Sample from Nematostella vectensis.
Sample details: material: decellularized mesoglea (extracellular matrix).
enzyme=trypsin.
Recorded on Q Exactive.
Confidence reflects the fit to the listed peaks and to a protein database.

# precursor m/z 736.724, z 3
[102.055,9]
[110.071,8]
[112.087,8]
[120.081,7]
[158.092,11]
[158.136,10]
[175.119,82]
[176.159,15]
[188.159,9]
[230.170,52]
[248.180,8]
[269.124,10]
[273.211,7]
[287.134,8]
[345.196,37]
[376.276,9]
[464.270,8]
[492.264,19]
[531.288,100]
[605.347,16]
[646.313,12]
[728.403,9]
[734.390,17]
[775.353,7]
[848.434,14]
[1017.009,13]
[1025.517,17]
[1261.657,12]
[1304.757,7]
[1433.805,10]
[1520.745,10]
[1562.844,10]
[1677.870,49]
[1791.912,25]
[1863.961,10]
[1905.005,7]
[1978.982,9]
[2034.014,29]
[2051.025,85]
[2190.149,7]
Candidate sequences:
1) [TMT6plex]-DFIENVK[TMT6plex]EEDGGIER (99%)
Chemical formula: C90[13C]8H156N22[15N]2O33 | Theoretical neutral mass: 2207.1476 Da | Explained intensity: 68% | Bonds covered: 13 of 14 | Protein: Calcium uniporter protein (NEMVEDRAFT_v1g227549, A7SWC7) | Residues whose order the peaks leave open: none
Fragment ions:
mz,ion
531.288,y5
175.119,y1
230.170,cleaved tag
1677.870,b10
345.196,b1
1791.912,b12
492.264,b2
734.390,b4
605.347,b3
848.434,b5
646.313,y6
1261.657,y9
158.092,y1-NH3
1433.805,b8
1562.844,b9
1863.961,y14
102.055,imm E
287.134,y2-NH3
112.087,imm R-NH3
464.270,a2
1304.757,b7
775.353,y7
120.081,imm F
1905.005,b13